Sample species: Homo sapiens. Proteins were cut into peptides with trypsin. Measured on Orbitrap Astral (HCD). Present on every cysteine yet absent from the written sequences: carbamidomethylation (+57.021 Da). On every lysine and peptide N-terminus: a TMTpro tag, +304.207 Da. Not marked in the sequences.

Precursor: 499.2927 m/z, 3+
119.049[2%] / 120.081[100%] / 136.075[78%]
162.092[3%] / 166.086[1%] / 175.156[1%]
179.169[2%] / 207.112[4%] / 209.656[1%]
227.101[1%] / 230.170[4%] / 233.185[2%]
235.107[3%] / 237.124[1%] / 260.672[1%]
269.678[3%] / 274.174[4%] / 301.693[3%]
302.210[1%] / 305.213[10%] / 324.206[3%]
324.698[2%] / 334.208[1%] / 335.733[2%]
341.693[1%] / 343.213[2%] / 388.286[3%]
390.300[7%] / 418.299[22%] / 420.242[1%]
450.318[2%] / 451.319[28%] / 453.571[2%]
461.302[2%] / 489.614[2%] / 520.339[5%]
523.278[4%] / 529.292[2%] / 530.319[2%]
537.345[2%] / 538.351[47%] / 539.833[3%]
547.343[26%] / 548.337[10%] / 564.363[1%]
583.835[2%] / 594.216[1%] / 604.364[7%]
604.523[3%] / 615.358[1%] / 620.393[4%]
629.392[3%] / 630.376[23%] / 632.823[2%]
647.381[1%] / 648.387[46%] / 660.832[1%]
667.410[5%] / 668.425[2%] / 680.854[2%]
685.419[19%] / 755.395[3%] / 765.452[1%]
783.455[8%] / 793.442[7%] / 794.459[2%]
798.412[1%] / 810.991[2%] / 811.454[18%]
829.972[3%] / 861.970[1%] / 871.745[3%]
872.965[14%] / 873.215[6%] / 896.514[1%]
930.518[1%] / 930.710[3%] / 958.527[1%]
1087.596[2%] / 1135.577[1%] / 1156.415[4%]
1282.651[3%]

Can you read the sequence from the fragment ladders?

The neutral mass calculated from the precursor m/z 499.2927 and charge 3+ is 1494.856 Da.

With water plus a proton (19.018) as the starting point, the y ladder from the C-terminus reads:
y1 451.319: +432.301 = K(+304.21)
y2 538.351: +87.032 = S
y3 685.419: +147.068 = F
MH+ minus the last y ion: 810.44 = unidentified residues

b ladder from the N-terminus, baseline proton = 1.007:
b1 418.299: +417.292 = L/I with the terminal +304.21
b2 547.343: +129.044 = E
b3 648.387: +101.044 = T
b4 811.454: +163.067 = Y
b5 958.527: +147.073 = F
Final b -> MH+ less water: 519.33 = a gap, perhaps K(+304.21) + S

IETYFSK, calculated mass 1494.858 Da, is the peptide that was matched. The mass differences alone cannot distinguish L from I.

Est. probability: 99%
Explained peaks: 120.081: imm. F; 136.075: imm. Y; 207.112: int FS-28; 235.107: int FS; 260.672: y2-18^2+; 269.678: y2^2+; 305.213: tag ion; 334.208: y3-18^2+; 343.213: y3^2+; 390.300: a1; 418.299: b1; 451.319: y1; 520.339: y2-18; 538.351: y2; 547.343: b2; 620.393: a3; 630.376: b3-18; 648.387: b3; 667.410: y3-18; 685.419: y3; 783.455: a4; 793.442: b4-18; 811.454: b4; 930.518: a5; 958.527: b5